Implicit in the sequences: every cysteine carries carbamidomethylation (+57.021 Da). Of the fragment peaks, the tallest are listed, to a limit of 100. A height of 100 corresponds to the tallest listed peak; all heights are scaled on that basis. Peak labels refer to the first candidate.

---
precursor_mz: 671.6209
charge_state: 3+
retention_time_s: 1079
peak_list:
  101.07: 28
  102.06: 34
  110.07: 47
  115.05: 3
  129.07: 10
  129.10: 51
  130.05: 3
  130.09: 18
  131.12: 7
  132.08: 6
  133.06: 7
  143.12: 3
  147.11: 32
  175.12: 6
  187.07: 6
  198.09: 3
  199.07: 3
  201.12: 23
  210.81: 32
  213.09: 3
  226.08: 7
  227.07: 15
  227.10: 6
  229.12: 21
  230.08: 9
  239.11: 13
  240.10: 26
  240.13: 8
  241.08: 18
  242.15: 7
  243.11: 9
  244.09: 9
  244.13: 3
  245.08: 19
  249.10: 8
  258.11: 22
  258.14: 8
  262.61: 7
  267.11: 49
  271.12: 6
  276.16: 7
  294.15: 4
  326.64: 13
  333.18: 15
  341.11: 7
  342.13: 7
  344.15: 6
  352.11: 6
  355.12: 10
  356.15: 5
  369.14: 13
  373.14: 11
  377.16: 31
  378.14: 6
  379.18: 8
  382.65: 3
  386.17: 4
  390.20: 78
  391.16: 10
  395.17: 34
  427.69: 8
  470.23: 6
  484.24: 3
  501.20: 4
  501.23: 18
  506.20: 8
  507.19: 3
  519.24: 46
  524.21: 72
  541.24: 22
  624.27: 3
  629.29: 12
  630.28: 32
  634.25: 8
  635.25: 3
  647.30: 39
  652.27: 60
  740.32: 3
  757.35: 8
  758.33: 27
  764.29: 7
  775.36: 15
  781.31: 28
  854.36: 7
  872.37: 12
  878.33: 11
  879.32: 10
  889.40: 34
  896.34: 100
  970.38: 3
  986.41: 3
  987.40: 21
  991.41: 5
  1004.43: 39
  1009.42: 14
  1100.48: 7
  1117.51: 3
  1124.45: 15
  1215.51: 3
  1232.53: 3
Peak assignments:
* 147.11 = y1
* 276.16 = y2
* 333.18 = y3
* 390.20 = y4
* 519.24 = y5
* 647.30 = y6
* 775.36 = y7
* 889.40 = y8
* 1004.43 = y9
* 1117.51 = y10
* 1232.53 = y11
* 267.11 = b2
* 395.17 = b3
* 198.09 = b3++
* 524.21 = b4
* 262.61 = b4++
* 652.27 = b5
* 326.64 = b5++
* 781.31 = b6
* 391.16 = b6++
* 896.34 = b7
* 1009.42 = b8
* 1124.45 = b9
* 129.10 = y1-H2O
* 130.09 = y1-NH3
* 258.14 = y2-H2O
* 501.23 = y5-H2O
* 629.29 = y6-H2O
* 630.28 = y6-NH3
* 757.35 = y7-H2O
* 758.33 = y7-NH3
* 379.18 = y7-H2O++
* 872.37 = y8-NH3
* 986.41 = y9-H2O
* 987.40 = y9-NH3
* 1100.48 = y10-NH3
* 1215.51 = y11-NH3
* 249.10 = b2-H2O
* 377.16 = b3-H2O
* 378.14 = b3-NH3
* 506.20 = b4-H2O
* 507.19 = b4-NH3
* 634.25 = b5-H2O
* 635.25 = b5-NH3
* 764.29 = b6-NH3
* 382.65 = b6-NH3++
* 878.33 = b7-H2O
* 879.32 = b7-NH3
* 991.41 = b8-H2O
* 239.11 = a2
* 624.27 = a5
* 115.05 = int(GG)
* 187.07 = int(EG)
* 201.12 = int(DL-CO)
* 226.08 = int(EGG-H2O)
* 227.07 = int(ED-H2O)
* 229.12 = int(DL)
* 230.08 = int(DN)
* 240.10 = int(EQ-H2O)
* 243.11 = int(NQ)
* 244.09 = int(EGG)
* 245.08 = int(ED)
* 258.11 = int(EQ)
* 344.15 = int(DLD)
* 355.12 = int(QED-H2O)
* 373.14 = int(QED)
* 386.17 = int(QEQ)
* 101.07 = immonium Q
* 102.06 = immonium E
* 110.07 = immonium H
Possible sequences: {"HEQEQEDLDNQQEGGEK": "firm"}
Modifications: none
Precursor error: +2.7 ppm
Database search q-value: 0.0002
Neutral mass: 2011.841 Da

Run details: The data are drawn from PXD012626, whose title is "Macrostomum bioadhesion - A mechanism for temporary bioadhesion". Organism(s): Macrostomum lignano. Experimental condition: strain: DV1; material: tail tissue; extract: deglycosylated. For digestion, trypsin was used. Spectra were recorded on Q Exactive using HCD fragmentation.